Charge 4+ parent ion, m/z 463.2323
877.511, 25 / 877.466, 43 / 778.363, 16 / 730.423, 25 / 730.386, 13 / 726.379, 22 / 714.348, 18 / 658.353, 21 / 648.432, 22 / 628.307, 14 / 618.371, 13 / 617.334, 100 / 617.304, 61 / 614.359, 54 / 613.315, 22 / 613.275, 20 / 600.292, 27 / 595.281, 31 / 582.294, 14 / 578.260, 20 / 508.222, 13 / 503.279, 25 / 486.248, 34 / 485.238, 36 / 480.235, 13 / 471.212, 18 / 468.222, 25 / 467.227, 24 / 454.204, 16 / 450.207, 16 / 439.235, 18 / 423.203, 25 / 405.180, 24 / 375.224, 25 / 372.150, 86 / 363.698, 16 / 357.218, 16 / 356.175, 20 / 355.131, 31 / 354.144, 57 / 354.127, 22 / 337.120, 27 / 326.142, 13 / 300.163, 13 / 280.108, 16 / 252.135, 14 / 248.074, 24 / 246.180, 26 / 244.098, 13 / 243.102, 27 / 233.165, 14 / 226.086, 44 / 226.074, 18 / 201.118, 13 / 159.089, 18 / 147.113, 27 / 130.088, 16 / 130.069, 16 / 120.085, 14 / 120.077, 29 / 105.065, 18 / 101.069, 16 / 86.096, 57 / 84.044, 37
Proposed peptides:
1. ENQLQLSC[Carbamidomethyl]FINQEVK (confident, 99%)
Formula: C79H128N22O27S
Calculated monoisotopic mass: 1848.9040 Da
Precursor error: -2.1 ppm
Intensity explained: 50%
Bonds covered: 10 of 14
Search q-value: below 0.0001
Organism: Homo sapiens
Measured neutral mass: 1848.900 Da
What each peak is: y_5 = 617.33 | b_3 = 372.15 | immonium L/I = 86.10 | b_3-H2O = 354.14 | b_2-H2O = 226.09 | y_7 = 877.47 | immonium E-H2O = 84.04 | b_4 = 485.24 | y_4-NH3 = 486.25 | b_5-H2O = 595.28 | b_3-NH3 = 355.13 | y_5-NH3 = 600.29 | y_1 = 147.11 | y_2 = 246.18 | y_4 = 503.28 | y_3 = 375.22 | y_6 = 730.42 | b_4-H2O = 467.23 | b_6 = 726.38 | y_7²⁺ = 439.24 | y_1-NH3 = 130.09 | y_3-H2O = 357.22 | y_5-H2O²⁺ = 300.16 | int(LSC[Carbamidomethyl]F) = 508.22

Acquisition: The sample material stems from Homo sapiens. Experimental condition: material: induced pluripotent stem cells; strain: 32R1-P32. Digestion enzyme: trypsin. Mass spectrometer used: TripleTOF 5600.